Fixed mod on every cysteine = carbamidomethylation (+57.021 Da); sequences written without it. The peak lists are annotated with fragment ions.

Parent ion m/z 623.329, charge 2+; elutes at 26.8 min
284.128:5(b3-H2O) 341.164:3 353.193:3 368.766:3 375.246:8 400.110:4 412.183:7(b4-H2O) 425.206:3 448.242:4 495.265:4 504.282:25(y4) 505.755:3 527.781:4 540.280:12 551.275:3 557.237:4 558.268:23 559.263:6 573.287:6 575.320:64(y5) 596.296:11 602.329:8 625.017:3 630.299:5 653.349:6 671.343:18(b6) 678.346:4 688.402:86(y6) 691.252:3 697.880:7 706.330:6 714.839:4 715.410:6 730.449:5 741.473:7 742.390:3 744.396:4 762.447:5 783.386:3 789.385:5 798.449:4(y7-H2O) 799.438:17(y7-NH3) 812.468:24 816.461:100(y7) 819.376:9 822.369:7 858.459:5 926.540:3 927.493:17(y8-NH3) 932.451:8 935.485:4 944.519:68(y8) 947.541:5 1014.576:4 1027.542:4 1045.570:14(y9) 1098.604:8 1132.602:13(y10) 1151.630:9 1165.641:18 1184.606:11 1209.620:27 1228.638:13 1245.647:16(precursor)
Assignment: [+42.0106]-ASTQQIAELSR
Conf.: 99%
Molecular formula: C51H88N16O20; Theoretical neutral mass: 1244.6361 Da; Intensity explained: 57%; Cleavages seen: 7 of 10; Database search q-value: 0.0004; From protein: Uncharacterized protein (L914_15236, W2KL22); Location: 2-12; Observed mass: 1244.643 Da; Residues the ladder does not order: E8-R11

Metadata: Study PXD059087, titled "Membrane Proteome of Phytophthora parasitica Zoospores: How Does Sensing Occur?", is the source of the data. In terms of species, the sample is from Phytophthora nicotianae. The sample: material: zoospore flagella membrane fraction; time: zoospore stage; medium: V8 liquid medium, then 2% water agar for 7 days, zoospores released in water; extract: membrane-enriched (Mem-PER), SDS-PAGE gel band in-gel tryptic digest. Enzyme: trypsin. What were the spectra measured on? timsTOF Pro.